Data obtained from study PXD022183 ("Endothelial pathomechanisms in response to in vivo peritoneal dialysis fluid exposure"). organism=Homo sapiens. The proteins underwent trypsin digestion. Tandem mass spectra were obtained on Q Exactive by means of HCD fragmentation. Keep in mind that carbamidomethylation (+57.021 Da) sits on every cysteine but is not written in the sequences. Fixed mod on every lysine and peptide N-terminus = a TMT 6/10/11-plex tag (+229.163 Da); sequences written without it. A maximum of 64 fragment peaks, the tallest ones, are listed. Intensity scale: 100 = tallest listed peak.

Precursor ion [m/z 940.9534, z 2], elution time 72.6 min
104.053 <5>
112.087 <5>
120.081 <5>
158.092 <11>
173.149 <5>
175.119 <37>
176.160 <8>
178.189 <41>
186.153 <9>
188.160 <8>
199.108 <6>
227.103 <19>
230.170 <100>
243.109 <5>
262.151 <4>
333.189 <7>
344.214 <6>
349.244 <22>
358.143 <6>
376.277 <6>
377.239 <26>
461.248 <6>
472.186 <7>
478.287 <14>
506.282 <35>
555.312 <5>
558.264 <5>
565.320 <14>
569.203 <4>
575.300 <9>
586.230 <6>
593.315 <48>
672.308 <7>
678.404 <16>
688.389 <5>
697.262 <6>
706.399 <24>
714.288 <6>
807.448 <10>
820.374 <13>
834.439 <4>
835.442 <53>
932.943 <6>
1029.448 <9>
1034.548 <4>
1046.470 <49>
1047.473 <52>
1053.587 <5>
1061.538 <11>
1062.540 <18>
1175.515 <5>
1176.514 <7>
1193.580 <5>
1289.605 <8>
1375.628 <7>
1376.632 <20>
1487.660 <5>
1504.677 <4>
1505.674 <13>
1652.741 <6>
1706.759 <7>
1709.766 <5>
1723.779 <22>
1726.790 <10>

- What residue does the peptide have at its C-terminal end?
  Arginine [R].

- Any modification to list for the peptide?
  No, there is none to report.

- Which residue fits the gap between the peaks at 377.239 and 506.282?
  The difference is 129.043, which corresponds to glutamate (E), residue mass 129.043.

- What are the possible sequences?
  FESLEPEMNNQASR [0.99]

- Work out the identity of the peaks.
  230.170 = whole tag, 835.442 = b5, 1047.473 = y9 isotope, 1046.470 = y9, 593.315 = b3, 175.119 = y1, 506.282 = b2, 377.239 = b1, 706.399 = b4, 349.244 = a1, 227.103 = internal-EP, 678.404 = a4, 478.287 = a2, 565.320 = a3, 820.374 = y7, 158.092 = y1-NH3, 1061.538 = b7, 807.448 = a5, 1029.448 = y9-NH3, 1289.605 = b9-NH3, 672.308 = y6-NH3, 1176.514 = y10 isotope, 1375.628 = y12, 472.186 = internal-PEMN, 333.189 = y3, 461.248 = y4, 714.288 = internal-PEMNNQ, 358.143 = internal-PEM, 586.230 = internal-PEMNN, 199.108 = internal-EP-CO, 1175.515 = y10, 688.389 = b4-H2O, 558.264 = y5-NH3, 112.087 = immonium R-NH3, 120.081 = immonium F, 243.109 = internal-NQ, 104.053 = immonium M, 262.151 = y2, 1504.677 = y13

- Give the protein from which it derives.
  Spectrin beta chain, non-erythrocytic 1 (SPTBN1, Q01082), residues 891 to 904.

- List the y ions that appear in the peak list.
  y1, y2, y3, y4, y7, y9, y10, y12 and y13.

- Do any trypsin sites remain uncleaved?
  No, none.